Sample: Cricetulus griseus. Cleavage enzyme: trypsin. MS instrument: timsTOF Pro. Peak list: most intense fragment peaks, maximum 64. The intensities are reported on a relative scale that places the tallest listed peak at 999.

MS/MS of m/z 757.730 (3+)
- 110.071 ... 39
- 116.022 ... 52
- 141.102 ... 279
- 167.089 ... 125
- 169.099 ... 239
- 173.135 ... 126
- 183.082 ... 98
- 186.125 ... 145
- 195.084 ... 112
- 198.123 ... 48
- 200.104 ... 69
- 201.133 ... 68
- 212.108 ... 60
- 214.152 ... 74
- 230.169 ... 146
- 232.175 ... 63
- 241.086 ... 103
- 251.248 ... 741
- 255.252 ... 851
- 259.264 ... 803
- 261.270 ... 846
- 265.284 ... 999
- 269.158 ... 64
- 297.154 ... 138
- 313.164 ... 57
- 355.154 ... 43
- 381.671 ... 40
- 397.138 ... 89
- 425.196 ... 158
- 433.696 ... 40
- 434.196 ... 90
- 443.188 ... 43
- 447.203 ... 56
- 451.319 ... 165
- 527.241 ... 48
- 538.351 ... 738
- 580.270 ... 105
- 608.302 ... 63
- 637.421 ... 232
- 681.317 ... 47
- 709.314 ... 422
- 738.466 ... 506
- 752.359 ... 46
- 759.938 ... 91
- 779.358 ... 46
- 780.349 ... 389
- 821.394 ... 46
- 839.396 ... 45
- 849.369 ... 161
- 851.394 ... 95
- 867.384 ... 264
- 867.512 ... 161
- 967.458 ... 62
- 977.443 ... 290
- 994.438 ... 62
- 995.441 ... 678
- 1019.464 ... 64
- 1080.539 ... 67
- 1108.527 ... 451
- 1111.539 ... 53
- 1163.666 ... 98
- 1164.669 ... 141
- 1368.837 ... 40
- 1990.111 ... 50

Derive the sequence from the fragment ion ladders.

From precursor m/z 757.730 and charge 3+, the neutral mass comes to 2270.168 Da.

Beginning at water plus a proton (19.018), read the y ions from the C-terminus:
y1 451.319: +432.301 = K(+304.21)
y2 538.351: +87.032 = S
y3 637.421: +99.070 = V
y4 738.466: +101.045 = T
y5 867.512: +129.046 = E
y 1163.666: +296.154 = unidentified residues
Going from the last y ion to the whole peptide (MH+): 1107.51 = unidentified residues

Start at 1.007 (a proton) and follow the b series from the N-terminus:
b2 580.270: +579.263 = maybe C(+57.02) + D, after taking off the terminal +304.21; order not shown
b3 709.314: +129.044 = E
b4 780.349: +71.035 = A
b5 867.384: +87.035 = S
b6 995.441: +128.057 = Q
b7 1108.527: +113.086 = L/I

From these steps alone: <gap 579.263>EASQL<gap 296.154>ETVSK(tmtpro). Any L could be I.

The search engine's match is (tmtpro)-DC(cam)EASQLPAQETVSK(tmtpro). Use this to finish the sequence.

579.263 Da is (tmtpro)-DC(cam), whose residues add up to 579.265.
296.154 Da is PAQ, whose residues add up to 296.148.
The whole peptide comes to 2270.171 Da, against 2270.168 measured.

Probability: 99%
Marked peaks:
| m/z | ion |
|---|---|
| 297.154 | internal PAQ |
| 451.319 | y1 |
| 538.351 | y2 |
| 580.270 | b2 |
| 637.421 | y3 |
| 681.317 | a3 |
| 709.314 | b3 |
| 738.466 | y4 |
| 752.359 | a4 |
| 780.349 | b4 |
| 849.369 | b5-H2O |
| 867.384 | b5 |
| 867.512 | y5 |
| 995.441 | b6 |
| 1108.527 | b7 |
| 1163.666 | y8 |
| 1164.669 | y8 iso1 |